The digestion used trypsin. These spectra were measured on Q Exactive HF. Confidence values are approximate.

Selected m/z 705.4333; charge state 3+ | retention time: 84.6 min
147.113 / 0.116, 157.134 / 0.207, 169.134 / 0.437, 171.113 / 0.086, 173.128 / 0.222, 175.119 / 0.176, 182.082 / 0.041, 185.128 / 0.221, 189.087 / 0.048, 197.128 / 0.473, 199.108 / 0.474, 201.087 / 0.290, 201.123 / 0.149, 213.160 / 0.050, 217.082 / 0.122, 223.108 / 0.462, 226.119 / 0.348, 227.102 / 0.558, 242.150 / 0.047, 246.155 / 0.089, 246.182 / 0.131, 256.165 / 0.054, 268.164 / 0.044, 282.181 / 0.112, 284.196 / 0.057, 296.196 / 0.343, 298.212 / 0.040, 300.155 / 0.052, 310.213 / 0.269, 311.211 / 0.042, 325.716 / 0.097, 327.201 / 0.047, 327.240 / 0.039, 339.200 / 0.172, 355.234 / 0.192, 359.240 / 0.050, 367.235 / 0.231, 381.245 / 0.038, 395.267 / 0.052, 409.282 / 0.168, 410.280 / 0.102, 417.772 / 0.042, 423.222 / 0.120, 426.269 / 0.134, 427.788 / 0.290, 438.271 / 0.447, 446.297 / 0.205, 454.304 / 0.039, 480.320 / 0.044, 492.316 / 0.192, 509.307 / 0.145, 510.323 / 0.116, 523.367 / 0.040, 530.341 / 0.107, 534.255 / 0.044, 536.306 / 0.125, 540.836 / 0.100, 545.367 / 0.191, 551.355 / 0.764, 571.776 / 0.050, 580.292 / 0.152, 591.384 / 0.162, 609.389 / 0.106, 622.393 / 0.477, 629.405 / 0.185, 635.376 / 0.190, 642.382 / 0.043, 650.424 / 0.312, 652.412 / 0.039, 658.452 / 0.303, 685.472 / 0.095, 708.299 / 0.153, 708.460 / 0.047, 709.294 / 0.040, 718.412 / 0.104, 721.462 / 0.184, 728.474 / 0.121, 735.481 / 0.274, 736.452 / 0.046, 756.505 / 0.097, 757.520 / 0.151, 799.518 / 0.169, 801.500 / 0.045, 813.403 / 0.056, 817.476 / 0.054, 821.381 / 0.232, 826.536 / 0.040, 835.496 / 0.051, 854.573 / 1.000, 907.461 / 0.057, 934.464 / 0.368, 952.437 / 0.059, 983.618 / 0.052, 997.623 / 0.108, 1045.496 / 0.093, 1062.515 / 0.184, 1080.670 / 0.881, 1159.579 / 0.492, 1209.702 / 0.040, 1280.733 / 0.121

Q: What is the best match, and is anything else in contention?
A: IAPVVAALVAEPEPVIVTVVK
Reliability: secure, 99%

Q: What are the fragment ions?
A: y1+ (147.113), y2+ (246.182), y3++ (173.128), y4+ (446.297), y5+ (545.367), y6+ (658.452), y7+ (757.520), y8+ (854.573), y8++ (427.788), y9+ (983.618), y9++ (492.316), y10+ (1080.670), y10++ (540.836), y11+ (1209.702), y12+ (1280.733), b2+ (185.128), b3+ (282.181), b4+ (381.245), b5+ (480.320), b6+ (551.355), b7+ (622.393), b8+ (735.481), y3-H2O+ (327.240), a2+ (157.134), int. VAA (242.150), int. AAL (256.165), int. APV (268.164), int. ALV (284.196), int. PVV (296.196), int. VAE (300.155), int. PVI (310.213), int. VAAL (355.234), int. APVV (367.235), int. PVIV (409.282), int. PEPV (423.222), int. PVVAA (438.271), int. PEPVI (536.306), int. PEPVIV (635.376)

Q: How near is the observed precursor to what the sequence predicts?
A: The m/z should be 705.4327 in theory, so the error is +0.9 ppm.

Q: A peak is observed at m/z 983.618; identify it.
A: m/z 983.618 represents y9+, namely the last 9 residues (EPVIVTVVK), charge 1+.

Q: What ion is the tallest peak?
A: The peak at m/z 854.573 is assigned to y8+, which represents the last 8 residues (PVIVTVVK), charge 1+.

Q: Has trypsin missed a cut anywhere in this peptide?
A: Zero.